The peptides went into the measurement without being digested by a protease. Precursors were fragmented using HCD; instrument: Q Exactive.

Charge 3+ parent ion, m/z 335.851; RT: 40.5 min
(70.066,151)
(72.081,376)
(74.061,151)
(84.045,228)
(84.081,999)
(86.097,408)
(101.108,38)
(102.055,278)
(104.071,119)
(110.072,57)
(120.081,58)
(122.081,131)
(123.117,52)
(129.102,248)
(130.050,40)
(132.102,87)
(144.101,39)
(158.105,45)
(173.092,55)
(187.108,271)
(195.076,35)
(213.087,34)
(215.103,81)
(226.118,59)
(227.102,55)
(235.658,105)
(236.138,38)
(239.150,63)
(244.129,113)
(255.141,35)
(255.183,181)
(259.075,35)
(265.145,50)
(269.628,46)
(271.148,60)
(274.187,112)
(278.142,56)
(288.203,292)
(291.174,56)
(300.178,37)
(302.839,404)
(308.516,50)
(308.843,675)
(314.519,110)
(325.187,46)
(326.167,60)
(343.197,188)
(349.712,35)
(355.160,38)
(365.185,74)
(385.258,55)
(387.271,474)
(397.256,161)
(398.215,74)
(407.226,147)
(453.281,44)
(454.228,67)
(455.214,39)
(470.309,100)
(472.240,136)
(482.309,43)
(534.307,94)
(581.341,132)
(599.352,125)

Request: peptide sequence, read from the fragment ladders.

The 3+ precursor ion, m/z 335.851, has neutral mass 1004.531 Da.

The y ladder begins at 19.018 (water plus a proton) and is read from the C-terminus:
y1 132.102: +113.084 = L/I
y2 288.203: +156.101 = R
y3 387.271: +99.068 = V
y4 534.307: +147.036 = M(+15.99)
The whole peptide (MH+) lies 471.23 above the last y ion, matching a gap, left open

Reading from the N-terminal end, the b series starts at a proton (1.007):
b2 244.129: +243.122 = a gap consistent with D + K, or R + S
b3 343.197: +99.068 = V
b4 472.240: +129.043 = E

From these steps alone: [gap 243.122]VEM[Oxidation]VRL. L is written for L/I.

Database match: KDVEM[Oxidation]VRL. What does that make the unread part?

243.122: KD, 243.122 by calculation
Total: 1004.532 Da calculated, 1004.531 Da from the precursor.

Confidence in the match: very high, 99%
Ions assigned: 84.081 K-NH3 immonium, 387.271 y_3, 86.097 L/I immonium, 72.081 V immonium, 288.203 y_2, 102.055 E immonium, 84.045 E-H2O immonium, 343.197 b_3, 472.240 b_4, 599.352 y_5-CH4SO, 244.129 b_2, 314.519 parent-CH4SO+++, 470.309 y_4-CH4SO, 534.307 y_4, 132.102 y_1, 454.228 b_4-H2O, 326.167 b_3-NH3, 226.118 b_2-H2O, 227.102 b_2-NH3, 325.187 b_3-H2O, 455.214 b_4-NH3, 101.108 a_1